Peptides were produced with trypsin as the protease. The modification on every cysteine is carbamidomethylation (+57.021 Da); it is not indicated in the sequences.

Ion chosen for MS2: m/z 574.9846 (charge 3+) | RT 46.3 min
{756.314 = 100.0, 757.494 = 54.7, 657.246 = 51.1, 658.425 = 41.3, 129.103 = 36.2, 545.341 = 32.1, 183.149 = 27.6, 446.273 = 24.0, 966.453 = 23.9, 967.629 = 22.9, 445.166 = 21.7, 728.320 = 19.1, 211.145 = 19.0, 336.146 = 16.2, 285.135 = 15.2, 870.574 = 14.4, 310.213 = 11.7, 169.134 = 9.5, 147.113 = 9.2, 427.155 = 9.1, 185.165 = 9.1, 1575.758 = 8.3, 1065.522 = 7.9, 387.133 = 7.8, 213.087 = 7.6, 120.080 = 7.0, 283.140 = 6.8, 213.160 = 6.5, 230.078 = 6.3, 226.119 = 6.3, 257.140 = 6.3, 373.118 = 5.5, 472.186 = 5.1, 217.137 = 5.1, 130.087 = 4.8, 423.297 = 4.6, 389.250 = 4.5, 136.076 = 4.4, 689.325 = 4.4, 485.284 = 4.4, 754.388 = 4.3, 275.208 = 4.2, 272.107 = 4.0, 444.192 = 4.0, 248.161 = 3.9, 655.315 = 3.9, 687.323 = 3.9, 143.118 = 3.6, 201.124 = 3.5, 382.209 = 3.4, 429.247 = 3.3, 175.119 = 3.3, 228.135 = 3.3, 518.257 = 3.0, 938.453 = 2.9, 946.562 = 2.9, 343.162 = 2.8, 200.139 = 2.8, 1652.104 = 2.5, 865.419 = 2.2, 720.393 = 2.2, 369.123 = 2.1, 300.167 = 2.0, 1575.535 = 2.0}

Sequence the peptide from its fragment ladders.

Precursor neutral mass is 1721.932 Da (m/z 574.9846, charge state 3+).

y ladder, starting at 19.018 for water plus a proton, read from the C-terminus:
y1 147.113: +128.095 = K
y2 275.208: +128.095 = K
y3 389.250: +114.042 = N
y4 446.273: +57.023 = G
y5 545.341: +99.068 = V
y6 658.425: +113.084 = L/I
y7 757.494: +99.069 = V
y8 870.574: +113.080 = L/I
y9 967.629: +97.055 = P
Gap between the last y ion and the whole peptide (MH+): 755.31 = a stretch that the mass alone does not identify

b-ion ladder, read starting at the N-terminus, from a single proton (1.007):
b2 285.135: +284.128 = possibly F + H (order not shown)
b3 445.166: +160.031 = C(+57.02)
b5 657.246: +212.080 = possibly D + P (order not shown)
b6 756.314: +99.068 = V
b8 966.453: +210.139 = possibly L/I + P (order not shown)
b9 1065.522: +99.069 = V

These singly charged ions give only part of the sequence: <284.128>C<212.080>VPLVLVGNKK. I and L are not distinguished.

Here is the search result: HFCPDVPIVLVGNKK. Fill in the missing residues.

284.128 Da is HF, whose residues add up to 284.127.
212.080 Da is PD, whose residues add up to 212.080.
The peptide's calculated mass is 1721.929 Da.

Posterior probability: 0.99
Fragment assignments:
Imm-F	120.080
y1-H2O	129.103
y1-NH3	130.087
y1	147.113
internal-PI-CO	183.149
internal-IV-CO	185.165
internal-PI	211.145
internal-PD	213.087
internal-IV	213.160
a2	257.140
y2	275.208
b2	285.135
internal-GNK	300.167
internal-VPI	310.213
internal-CPD	373.118
y3	389.250
internal-PIVL	423.297
b3-H2O	427.155
y4-NH3	429.247
b3	445.166
y4	446.273
internal-CPDV	472.186
y5	545.341
b5	657.246
y6	658.425
a6	728.320
b6	756.314
y7	757.494
y8	870.574
a8	938.453
b8	966.453
y9	967.629
b9	1065.522